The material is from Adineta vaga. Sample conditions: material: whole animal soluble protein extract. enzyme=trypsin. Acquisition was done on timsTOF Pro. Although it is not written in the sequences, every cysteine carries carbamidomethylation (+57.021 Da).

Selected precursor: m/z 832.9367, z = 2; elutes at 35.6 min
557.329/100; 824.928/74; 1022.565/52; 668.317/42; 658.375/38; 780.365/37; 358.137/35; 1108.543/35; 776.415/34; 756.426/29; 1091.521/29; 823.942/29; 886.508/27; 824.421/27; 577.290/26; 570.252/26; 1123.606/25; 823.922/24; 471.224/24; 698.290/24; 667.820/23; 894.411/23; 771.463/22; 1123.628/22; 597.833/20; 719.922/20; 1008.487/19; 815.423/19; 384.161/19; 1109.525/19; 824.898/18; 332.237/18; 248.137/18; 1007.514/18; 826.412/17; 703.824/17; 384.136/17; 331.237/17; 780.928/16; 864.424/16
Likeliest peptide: NNEIATHNLTPELAK (99%)
Modified residues: none
Formula: C71H117N21O25
Theoretical neutral mass: 1663.8529 Da
Share of listed intensity explained: 48%
Cleavages seen: 9 of 14
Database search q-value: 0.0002
Observed mass: 1663.859 Da
Residues the ladder does not order: N1-E3, P11-E12, L13-K15
Fragment annotation: 331.237 [y3] | 557.329 [y5] | 658.375 [y6] | 771.463 [y7] | 1022.565 [y9] | 1123.606 [y10] | 597.833 [y11(2+)] | 358.137 [b3] | 471.224 [b4] | 780.365 [b7] | 894.411 [b8] | 1108.543 [b10] | 667.820 [b12(2+)] | 1091.521 [b10-NH3] | 823.922 [precursor-H2O(2+)] | 824.421 [precursor-NH3(2+)]